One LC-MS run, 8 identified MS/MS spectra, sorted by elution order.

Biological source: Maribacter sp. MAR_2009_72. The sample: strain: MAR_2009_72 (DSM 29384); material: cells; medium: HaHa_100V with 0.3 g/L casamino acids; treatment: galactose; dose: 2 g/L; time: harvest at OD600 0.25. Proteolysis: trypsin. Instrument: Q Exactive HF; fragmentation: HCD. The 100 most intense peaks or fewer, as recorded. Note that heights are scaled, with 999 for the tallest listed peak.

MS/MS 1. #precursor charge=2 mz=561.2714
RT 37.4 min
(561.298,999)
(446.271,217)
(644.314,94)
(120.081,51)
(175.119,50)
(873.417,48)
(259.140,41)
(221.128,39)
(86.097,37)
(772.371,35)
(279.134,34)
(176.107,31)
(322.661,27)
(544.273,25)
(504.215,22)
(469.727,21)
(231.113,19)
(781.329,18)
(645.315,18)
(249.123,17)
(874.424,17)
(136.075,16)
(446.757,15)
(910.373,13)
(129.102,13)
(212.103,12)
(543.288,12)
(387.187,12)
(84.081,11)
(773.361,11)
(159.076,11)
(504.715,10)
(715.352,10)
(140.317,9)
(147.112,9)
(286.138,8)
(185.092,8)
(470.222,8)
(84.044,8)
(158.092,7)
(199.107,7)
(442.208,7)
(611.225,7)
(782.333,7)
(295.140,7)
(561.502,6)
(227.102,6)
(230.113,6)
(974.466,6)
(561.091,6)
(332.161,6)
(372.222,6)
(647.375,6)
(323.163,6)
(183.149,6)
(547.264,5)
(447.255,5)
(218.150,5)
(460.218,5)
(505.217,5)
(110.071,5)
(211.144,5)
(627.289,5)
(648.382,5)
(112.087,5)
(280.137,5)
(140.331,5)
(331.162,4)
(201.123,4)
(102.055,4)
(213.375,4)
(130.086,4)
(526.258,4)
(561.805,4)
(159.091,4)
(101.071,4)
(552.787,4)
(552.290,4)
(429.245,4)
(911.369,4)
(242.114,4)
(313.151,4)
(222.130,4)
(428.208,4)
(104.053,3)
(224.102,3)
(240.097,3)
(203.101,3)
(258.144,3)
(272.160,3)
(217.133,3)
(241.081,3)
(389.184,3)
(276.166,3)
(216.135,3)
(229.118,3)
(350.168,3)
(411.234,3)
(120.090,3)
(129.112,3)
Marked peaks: y5 = 644.314 | immonium F = 120.081 | y1 = 175.119 | y8 = 873.417 | a2 = 221.128 | y7 = 772.371 | y5++ = 322.661 | b2-H2O = 231.113 | y5 13C = 645.315 | b2 = 249.123 | y8 13C = 874.424 | internal TGA-H2O = 212.103 | y6 = 715.352 | y1-NH3 = 158.092 | internal TGA = 230.113 | y9 = 974.466 | b3-H2O = 332.161 | y5++ 13C = 323.163 | y4 = 547.264 | b5-H2O = 460.218 | y5-NH3 = 627.289 | immonium R-NH3 = 112.087 | internal TTGA = 331.162 | immonium W = 159.091 | a2 13C = 222.130 | y8-H2O++ = 428.208 | b4-H2O = 389.184 | b3 = 350.168 | immonium R = 129.112
Possible sequences:
  FTTGAPGWQ[Deamidated]R, 98%

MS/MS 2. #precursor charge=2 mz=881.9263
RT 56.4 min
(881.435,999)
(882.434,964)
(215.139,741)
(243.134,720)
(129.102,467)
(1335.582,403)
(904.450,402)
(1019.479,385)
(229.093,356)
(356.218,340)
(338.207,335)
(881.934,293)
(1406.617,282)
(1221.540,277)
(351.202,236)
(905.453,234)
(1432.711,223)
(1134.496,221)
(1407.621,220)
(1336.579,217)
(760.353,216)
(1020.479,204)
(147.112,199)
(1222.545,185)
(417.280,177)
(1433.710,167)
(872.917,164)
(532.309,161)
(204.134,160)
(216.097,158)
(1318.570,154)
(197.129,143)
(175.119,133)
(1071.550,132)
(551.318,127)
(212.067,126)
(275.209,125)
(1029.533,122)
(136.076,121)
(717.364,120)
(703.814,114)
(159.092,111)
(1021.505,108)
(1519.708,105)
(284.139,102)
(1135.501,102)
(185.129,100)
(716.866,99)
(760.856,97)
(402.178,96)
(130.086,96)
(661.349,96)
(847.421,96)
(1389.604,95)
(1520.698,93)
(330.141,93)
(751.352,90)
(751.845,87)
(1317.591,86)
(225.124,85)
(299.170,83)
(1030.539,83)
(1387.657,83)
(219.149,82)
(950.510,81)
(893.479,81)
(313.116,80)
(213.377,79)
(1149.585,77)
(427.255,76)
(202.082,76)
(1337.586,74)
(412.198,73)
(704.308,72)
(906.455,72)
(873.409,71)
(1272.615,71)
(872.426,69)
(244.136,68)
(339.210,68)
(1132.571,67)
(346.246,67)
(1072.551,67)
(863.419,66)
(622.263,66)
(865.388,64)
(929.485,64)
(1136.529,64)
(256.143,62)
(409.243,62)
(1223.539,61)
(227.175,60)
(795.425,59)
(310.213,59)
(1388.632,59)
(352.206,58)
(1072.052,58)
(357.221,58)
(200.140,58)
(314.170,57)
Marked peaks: precursor++ = 881.435 | y1-H2O = 129.102 | b2 = 229.093 | precursor++ 13C = 881.934 | y3 = 351.202 | y12 = 1432.711 | y1 = 147.112 | y12 13C = 1433.710 | precursor-NH3++ = 872.917 | y2 = 204.134 | y5 = 551.318 | b2-NH3 = 212.067 | y12++ 13C = 717.364 | immonium W = 159.092 | y12++ = 716.866 | y1-NH3 = 130.086 | b3 = 330.141 | y8 = 893.479 | b3-NH3 = 313.116 | y10 = 1149.585 | precursor-H2O++ = 872.426 | y10-NH3 = 1132.571 | y3 13C = 352.206
Possible sequences:
  NNTPWQQDNITVFGK selected as M+1, 99%

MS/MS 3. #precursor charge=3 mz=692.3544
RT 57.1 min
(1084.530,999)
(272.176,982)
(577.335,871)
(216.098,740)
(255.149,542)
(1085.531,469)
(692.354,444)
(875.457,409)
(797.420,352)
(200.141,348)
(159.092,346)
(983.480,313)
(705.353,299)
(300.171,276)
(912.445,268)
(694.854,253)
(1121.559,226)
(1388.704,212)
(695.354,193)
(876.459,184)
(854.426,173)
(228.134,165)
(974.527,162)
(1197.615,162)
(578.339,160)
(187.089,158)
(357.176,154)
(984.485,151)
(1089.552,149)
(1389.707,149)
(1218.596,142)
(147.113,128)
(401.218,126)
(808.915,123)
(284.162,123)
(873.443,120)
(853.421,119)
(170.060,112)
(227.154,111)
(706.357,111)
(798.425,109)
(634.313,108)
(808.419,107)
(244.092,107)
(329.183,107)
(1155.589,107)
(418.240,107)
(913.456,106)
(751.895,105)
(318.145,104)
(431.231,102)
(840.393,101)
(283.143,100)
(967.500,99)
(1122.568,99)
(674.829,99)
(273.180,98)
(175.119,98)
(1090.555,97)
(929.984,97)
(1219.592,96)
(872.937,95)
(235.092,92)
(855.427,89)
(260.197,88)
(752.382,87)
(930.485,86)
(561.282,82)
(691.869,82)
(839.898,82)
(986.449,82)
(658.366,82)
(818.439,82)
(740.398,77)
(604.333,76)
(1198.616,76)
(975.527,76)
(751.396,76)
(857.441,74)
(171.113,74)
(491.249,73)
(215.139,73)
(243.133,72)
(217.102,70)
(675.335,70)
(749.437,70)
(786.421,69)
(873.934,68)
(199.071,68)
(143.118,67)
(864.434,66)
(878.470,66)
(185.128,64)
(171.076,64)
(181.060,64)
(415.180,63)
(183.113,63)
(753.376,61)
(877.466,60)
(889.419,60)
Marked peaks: b2 = 216.098 | y8 = 875.457 | y6 = 705.353 | y13++ = 694.854 | y13 = 1388.704 | y13++ 13C = 695.354 | y8 13C = 876.459 | y9 = 974.527 | internal NIE = 357.176 | y10 = 1089.552 | y13 13C = 1389.707 | y11 = 1218.596 | y1 = 147.113 | y3-NH3 = 401.218 | y15++ 13C = 808.915 | y16++ 13C = 873.443 | y6 13C = 706.357 | y5 = 634.313 | y15++ = 808.419 | b3 = 329.183 | y3 = 418.240 | y14++ 13C = 751.895 | y10 13C = 1090.555 | y11 13C = 1219.592 | y16++ = 872.937 | y7 = 818.439 | y9 13C = 975.527 | y14++ = 751.396 | y8-H2O = 857.441 | b2 13C = 217.102 | b2-NH3 = 199.071 | y16-NH3++ = 864.434 | y8 13C3 = 878.470 | internal GLED = 415.180 | y8 13C2 = 877.466
Possible sequences:
  TNIENIGLEDVGIATDRDK selected as M+2, 98%

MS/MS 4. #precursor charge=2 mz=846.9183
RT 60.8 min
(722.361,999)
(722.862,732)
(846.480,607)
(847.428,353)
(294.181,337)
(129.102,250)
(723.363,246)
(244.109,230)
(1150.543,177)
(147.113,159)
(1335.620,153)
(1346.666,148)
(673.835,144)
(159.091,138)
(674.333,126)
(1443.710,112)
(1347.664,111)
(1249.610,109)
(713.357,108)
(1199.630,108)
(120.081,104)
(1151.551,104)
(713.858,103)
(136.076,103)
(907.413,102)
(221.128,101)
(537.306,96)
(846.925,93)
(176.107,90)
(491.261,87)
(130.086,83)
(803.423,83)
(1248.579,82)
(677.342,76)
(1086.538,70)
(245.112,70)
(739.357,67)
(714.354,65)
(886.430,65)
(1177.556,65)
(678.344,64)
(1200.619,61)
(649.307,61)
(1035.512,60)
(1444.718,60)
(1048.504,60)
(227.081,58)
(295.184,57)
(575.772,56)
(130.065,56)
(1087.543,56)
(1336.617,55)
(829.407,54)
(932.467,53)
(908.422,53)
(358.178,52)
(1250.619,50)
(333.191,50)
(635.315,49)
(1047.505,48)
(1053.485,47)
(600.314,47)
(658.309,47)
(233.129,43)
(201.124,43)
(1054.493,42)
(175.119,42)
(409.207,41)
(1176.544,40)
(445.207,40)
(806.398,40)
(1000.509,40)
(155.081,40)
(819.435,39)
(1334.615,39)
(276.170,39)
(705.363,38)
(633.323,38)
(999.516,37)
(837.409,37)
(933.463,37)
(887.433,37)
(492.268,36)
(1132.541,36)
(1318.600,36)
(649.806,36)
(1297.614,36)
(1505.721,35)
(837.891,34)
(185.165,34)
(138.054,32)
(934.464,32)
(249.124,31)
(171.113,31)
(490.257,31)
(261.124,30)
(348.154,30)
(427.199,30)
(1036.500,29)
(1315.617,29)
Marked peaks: y12++ = 722.361 | y12++ 13C = 722.862 | y2 = 294.181 | y1-H2O = 129.102 | y12++ 13C2 = 723.363 | y1 = 147.113 | y11 = 1346.666 | y11++ = 673.835 | y11++ 13C = 674.333 | y12 = 1443.710 | y11 13C = 1347.664 | y10 = 1249.610 | y12-H2O++ = 713.357 | immonium F = 120.081 | y12-H2O++ 13C = 713.858 | immonium Y = 136.076 | a2 = 221.128 | y4 = 537.306 | y8-H2O++ = 491.261 | y1-NH3 = 130.086 | y9 = 1086.538 | y6 = 739.357 | y12-H2O++ 13C2 = 714.354 | y7 = 886.430 | y12 13C = 1444.718 | y2 13C = 295.184 | y9 13C = 1087.543 | internal PPY = 358.178 | y10 13C = 1250.619 | internal PY-CO = 233.129 | internal SL = 201.124 | y3 = 409.207 | internal PPYS = 445.207 | b7 = 806.398 | y2-H2O = 276.170 | internal PPYSLF = 705.363 | y8 = 999.516 | precursor-H2O++ = 837.409 | y7 13C = 887.433 | b2 = 249.124 | internal PY = 261.124 | internal PYS = 348.154
Possible sequences:
  FTPPYSLFSDKDFK selected as M+1, 99%

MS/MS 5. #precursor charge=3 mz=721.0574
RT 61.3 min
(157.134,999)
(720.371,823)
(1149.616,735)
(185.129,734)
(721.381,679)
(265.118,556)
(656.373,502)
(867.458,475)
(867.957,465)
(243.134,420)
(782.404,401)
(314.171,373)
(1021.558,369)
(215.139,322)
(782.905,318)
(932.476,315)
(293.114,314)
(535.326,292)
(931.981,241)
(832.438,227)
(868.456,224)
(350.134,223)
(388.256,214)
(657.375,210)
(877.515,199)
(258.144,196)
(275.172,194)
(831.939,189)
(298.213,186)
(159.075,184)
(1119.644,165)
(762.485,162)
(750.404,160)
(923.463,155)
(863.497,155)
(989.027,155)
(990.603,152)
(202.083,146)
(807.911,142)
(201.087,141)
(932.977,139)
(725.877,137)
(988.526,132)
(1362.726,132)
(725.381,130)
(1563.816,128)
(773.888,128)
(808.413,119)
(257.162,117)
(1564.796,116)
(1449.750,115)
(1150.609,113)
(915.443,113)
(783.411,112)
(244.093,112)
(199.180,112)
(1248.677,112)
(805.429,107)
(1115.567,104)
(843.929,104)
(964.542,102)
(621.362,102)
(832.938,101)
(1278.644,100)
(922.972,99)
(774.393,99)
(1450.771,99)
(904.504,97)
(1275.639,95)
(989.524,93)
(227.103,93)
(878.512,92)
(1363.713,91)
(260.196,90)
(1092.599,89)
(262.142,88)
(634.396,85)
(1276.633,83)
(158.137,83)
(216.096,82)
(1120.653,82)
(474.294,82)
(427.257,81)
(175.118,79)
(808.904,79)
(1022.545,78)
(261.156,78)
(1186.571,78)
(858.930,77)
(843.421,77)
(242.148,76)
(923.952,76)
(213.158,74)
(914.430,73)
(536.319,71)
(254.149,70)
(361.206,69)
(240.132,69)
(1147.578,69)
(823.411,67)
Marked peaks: a2 = 157.134 | b2 = 185.129 | y15++ = 867.458 | y15++ 13C = 867.957 | y13++ = 782.404 | internal IEA = 314.171 | y13++ 13C = 782.905 | y16++ 13C = 932.476 | y4 = 535.326 | y16++ = 931.981 | y14++ 13C = 832.438 | y15++ 13C2 = 868.456 | y3 = 388.256 | y7 = 877.515 | y2-NH3 = 258.144 | y2 = 275.172 | y14++ = 831.939 | b3 = 298.213 | y9 = 1119.644 | y6 = 762.485 | y16-NH3++ = 923.463 | y17++ 13C = 989.027 | y8 = 990.603 | y16++ 13C2 = 932.977 | y12++ 13C = 725.877 | y17++ = 988.526 | y11 = 1362.726 | y12++ = 725.381 | y13 = 1563.816 | y13-NH3++ = 773.888 | y2-H2O = 257.162 | y12 = 1449.750 | y13++ 13C2 = 783.411 | y10 = 1248.677 | y14++ 13C2 = 832.938 | y16-H2O++ = 922.972 | y13-NH3++ 13C = 774.393 | y17++ 13C2 = 989.524 | y7 13C = 878.512 | y5 = 634.396 | a2 13C = 158.137 | y9 13C = 1120.653 | b4 = 427.257 | y15-NH3++ = 858.930 | y14-NH3++ = 823.411
Possible sequences:
  AIIEAVNSNEEIDKVFLQK selected as M+1, 99%

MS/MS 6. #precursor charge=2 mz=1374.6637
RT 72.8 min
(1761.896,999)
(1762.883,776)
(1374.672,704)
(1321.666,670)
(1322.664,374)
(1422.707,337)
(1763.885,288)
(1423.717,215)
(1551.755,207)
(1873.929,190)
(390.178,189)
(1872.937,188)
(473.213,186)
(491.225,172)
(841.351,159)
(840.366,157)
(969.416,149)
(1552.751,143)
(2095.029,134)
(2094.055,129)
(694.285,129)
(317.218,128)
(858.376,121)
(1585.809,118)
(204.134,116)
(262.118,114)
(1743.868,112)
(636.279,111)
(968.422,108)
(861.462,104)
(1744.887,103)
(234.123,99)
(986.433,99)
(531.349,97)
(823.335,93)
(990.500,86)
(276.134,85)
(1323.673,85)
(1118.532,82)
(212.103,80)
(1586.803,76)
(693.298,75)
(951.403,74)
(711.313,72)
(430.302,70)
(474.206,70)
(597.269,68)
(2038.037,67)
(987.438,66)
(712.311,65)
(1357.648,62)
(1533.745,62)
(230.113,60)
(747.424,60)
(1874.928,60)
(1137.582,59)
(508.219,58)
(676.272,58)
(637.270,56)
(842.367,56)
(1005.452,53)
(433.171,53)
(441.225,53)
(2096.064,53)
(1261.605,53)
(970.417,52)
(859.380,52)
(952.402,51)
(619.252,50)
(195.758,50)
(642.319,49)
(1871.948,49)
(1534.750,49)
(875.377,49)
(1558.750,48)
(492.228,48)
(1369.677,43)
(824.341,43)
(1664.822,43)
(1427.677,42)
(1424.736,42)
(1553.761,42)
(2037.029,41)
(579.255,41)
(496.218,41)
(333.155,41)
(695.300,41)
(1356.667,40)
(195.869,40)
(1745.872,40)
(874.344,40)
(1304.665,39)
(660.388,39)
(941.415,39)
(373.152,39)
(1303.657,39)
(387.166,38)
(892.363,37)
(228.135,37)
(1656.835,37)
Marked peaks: y16 = 1761.896 | y12 = 1321.666 | y12 13C = 1322.664 | y13 = 1422.707 | y13 13C = 1423.717 | y14 = 1551.755 | y17-NH3 13C = 1873.929 | b3 = 390.178 | y17-NH3 = 1872.937 | b4-H2O = 473.213 | b4 = 491.225 | b7-NH3 = 841.351 | b7-H2O = 840.366 | b8-NH3 = 969.416 | y14 13C = 1552.751 | y19 = 2094.055 | b6-NH3 = 694.285 | y3 = 317.218 | b7 = 858.376 | y2 = 204.134 | b2 = 262.118 | y16-H2O = 1743.868 | b5-H2O = 636.279 | b8-H2O = 968.422 | y8 = 861.462 | a2 = 234.123 | b8 = 986.433 | y5 = 531.349 | y9 = 990.500 | internal FQ = 276.134 | y12 13C2 = 1323.673 | internal QT-H2O = 212.103 | b6-H2O = 693.298 | b6 = 711.313 | y4 = 430.302 | y18 13C = 2038.037 | b8 13C = 987.438 | b6 13C = 712.311 | y14-H2O = 1533.745 | internal QT = 230.113 | y7 = 747.424 | y17-NH3 13C2 = 1874.928 | y10 = 1137.582 | b5-NH3 = 637.270 | b8-NH3 13C = 970.417 | b7 13C = 859.380 | y17-H2O = 1871.948 | y14-H2O 13C = 1534.750 | b4 13C = 492.228 | y15 = 1664.822 | y14 13C2 = 1553.761 | y18 = 2037.029 | internal YGFQ = 496.218 | internal GFQ = 333.155 | y12-H2O 13C = 1304.665 | y6 = 660.388 | b3-NH3 = 373.152 | y12-H2O = 1303.657
Possible sequences:
  NFQTYGFQPIETPSFENSETLLGK selected as M+1, 90%

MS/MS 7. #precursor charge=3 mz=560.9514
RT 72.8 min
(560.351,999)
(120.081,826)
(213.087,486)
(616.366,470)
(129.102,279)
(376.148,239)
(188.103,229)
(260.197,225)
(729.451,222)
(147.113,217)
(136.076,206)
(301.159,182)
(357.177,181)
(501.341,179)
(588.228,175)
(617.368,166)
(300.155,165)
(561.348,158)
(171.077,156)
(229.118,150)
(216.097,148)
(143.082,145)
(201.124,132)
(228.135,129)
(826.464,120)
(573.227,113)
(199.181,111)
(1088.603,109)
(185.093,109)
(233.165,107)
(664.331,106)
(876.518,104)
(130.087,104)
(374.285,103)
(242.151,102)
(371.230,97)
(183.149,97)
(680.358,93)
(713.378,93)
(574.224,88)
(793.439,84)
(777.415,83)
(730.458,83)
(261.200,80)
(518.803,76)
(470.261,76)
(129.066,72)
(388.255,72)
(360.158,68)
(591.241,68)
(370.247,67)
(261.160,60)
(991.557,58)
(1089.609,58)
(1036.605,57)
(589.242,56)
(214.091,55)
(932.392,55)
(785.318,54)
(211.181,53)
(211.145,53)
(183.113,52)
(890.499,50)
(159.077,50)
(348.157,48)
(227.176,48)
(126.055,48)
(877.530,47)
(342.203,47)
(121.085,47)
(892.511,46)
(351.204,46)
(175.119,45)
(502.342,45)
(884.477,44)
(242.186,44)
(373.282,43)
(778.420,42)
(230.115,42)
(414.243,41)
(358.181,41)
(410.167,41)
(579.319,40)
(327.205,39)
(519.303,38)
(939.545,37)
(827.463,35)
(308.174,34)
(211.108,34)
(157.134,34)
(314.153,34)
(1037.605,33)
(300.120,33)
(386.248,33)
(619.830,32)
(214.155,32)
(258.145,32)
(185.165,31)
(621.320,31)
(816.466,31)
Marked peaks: immonium F = 120.081 | y5 = 616.366 | y1-H2O = 129.102 | internal PDY = 376.148 | a2 = 188.103 | y2 = 260.197 | y6 = 729.451 | y1 = 147.113 | immonium Y = 136.076 | internal DIQ = 357.177 | y4 = 501.341 | internal PDYPD = 588.228 | y5 13C = 617.368 | b2 = 216.097 | b5-H2O = 573.227 | y9 = 1088.603 | y7 = 876.518 | y1-NH3 = 130.087 | y3-NH3 = 371.230 | y6 13C = 730.458 | y2 13C = 261.200 | internal LDIQ = 470.261 | y3 = 388.255 | internal PDF = 360.158 | b5 = 591.241 | y3-H2O = 370.247 | y9 13C = 1089.609 | b7-H2O = 785.318 | internal LDI = 342.203 | immonium F 13C = 121.085 | y4 13C = 502.342 | y2-H2O = 242.186 | internal DIQ 13C = 358.181 | b4-H2O = 410.167
Possible sequences:
  NTPDYPDFLDIQIK selected as M+2, 99%

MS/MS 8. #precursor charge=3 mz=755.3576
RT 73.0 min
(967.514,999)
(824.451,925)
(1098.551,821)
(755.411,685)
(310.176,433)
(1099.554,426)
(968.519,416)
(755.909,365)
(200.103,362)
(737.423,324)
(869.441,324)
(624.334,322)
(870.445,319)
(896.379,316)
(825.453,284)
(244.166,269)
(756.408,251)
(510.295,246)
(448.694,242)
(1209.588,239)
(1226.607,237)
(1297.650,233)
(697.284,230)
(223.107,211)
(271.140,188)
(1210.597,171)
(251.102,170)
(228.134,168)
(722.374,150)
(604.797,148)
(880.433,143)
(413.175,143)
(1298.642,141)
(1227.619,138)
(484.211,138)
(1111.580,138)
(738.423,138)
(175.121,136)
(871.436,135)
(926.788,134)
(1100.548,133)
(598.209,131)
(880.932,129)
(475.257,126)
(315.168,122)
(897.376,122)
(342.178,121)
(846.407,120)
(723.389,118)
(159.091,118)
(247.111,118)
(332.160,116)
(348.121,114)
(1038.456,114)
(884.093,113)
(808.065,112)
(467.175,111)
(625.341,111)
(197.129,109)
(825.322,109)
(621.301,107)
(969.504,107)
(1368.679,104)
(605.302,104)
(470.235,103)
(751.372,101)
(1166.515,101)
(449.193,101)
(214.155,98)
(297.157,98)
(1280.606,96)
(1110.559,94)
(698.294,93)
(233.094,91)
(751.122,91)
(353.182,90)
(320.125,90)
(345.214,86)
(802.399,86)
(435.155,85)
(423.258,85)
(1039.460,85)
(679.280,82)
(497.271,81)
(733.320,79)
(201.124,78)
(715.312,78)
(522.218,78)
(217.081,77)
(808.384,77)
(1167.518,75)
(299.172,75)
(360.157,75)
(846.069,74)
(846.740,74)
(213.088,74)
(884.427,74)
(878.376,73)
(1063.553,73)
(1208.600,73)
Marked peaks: y8 = 967.514 | y7 = 824.451 | y9 = 1098.551 | y2 = 310.176 | y9 13C = 1099.554 | y8 13C = 968.519 | internal QA = 200.103 | y6 = 737.423 | y5 = 624.334 | b8 = 896.379 | y7 13C = 825.453 | y4 = 510.295 | y10-NH3 = 1209.588 | y10 = 1226.607 | y11 = 1297.650 | b6 = 697.284 | a2 = 223.107 | internal QAA = 271.140 | y10-NH3 13C = 1210.597 | b2 = 251.102 | internal VQ = 228.134 | y10-H2O++ = 604.797 | y10 13C = 1227.619 | y6 13C = 738.423 | y9 13C2 = 1100.548 | b5 = 598.209 | y8-H2O++ = 475.257 | internal SLN = 315.168 | b8 13C = 897.376 | internal QAAA = 342.178 | internal SEM = 348.121 | b10 = 1038.456 | b4 = 467.175 | y5 13C = 625.341 | y12 = 1368.679 | y10-H2O++ 13C = 605.302 | b11 = 1166.515 | internal SLN-H2O = 297.157 | y11-NH3 = 1280.606 | b2-H2O = 233.094 | b3-H2O = 320.125 | internal SSEM = 435.155 | y3 = 423.258 | b10 13C = 1039.460 | b6-H2O = 679.280 | internal SL = 201.124 | internal SE = 217.081 | b11 13C = 1167.518 | internal VQA = 299.172 | internal EMV = 360.157 | b8-H2O = 878.376 | y10-H2O = 1208.600
Possible sequences:
  YSSEMVQAAAQME[Methyl]SLNSLYK, 90%